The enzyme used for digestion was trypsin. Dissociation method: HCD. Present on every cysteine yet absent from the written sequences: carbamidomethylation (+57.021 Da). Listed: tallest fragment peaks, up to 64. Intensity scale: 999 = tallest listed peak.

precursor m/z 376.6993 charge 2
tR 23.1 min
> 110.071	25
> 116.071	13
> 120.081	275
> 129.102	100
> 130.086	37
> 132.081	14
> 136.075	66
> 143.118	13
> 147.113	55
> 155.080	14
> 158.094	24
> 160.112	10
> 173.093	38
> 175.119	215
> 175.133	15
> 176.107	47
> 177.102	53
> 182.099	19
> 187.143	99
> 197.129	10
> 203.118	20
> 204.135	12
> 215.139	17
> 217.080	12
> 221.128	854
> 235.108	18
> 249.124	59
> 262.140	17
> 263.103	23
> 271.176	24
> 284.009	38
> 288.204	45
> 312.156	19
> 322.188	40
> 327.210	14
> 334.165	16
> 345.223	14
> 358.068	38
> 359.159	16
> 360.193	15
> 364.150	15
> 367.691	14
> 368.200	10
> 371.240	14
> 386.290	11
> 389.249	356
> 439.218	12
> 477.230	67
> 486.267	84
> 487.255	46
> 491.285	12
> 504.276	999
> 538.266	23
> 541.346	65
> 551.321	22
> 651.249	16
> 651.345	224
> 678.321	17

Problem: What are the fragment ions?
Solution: 120.08 [immonium F] | 158.09 [y1-NH3] | 175.12 [y1] | 187.14 [internal TL-CO] | 197.13 [internal TL-H2O] | 215.14 [internal TL] | 217.08 [internal DT] | 221.13 [a2] | 235.11 [internal FD-CO] | 249.12 [b2] | 263.10 [internal FD] | 271.18 [y2-NH3] | 288.20 [y2] | 364.15 [b3] | 367.69 [prec-H2O++] | 371.24 [y3-H2O] | 389.25 [y3] | 477.23 [internal FDTL] | 486.27 [y4-H2O] | 487.26 [y4-NH3] | 504.28 [y4] | 651.35 [y5]

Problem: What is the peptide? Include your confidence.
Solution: TFDTLR [0.98]

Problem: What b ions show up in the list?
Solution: b2 and b3.